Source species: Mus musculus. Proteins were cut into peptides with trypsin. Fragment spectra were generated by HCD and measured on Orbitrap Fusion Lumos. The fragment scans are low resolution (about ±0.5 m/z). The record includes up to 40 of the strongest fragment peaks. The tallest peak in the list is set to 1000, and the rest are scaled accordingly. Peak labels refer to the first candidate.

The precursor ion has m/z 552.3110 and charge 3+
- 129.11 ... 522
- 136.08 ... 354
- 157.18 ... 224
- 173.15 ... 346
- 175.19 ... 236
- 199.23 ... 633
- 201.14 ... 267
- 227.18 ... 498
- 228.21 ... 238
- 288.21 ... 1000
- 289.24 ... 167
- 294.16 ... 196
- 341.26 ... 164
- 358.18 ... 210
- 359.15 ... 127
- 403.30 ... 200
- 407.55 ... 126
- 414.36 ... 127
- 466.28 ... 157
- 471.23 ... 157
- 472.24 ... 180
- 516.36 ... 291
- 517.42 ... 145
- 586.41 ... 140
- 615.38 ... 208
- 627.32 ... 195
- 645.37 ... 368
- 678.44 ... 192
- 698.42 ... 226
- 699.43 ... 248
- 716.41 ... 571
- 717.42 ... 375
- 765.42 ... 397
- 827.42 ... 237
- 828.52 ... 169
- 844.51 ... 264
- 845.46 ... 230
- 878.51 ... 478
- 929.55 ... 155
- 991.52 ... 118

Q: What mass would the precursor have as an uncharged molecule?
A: Taking the proton mass 1.00728 off the m/z and then multiplying by 3 gives 1653.911 Da.

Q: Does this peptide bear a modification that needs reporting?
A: None.

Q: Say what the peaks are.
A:
| m/z | ion |
|---|---|
| 175.19 | y1 +R |
| 288.21 | y2 +L |
| 403.30 | y3 +D |
| 516.36 | y4 +I |
| 645.37 | y5 +E |
| 716.41 | y6 +A |
| 844.51 | y7 +Q |
| 341.26 | b3 +VKI |
| 698.42 | b6 +PEM |
| 157.18 | y1-18 |
| 699.43 | y6-17 |
| 827.42 | y7-17 |
| 627.32 | b11^2+ or y5-18 |

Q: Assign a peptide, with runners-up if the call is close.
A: VKIPEMLQAEIDLR, probability 0.99

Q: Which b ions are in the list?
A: b3 and b6.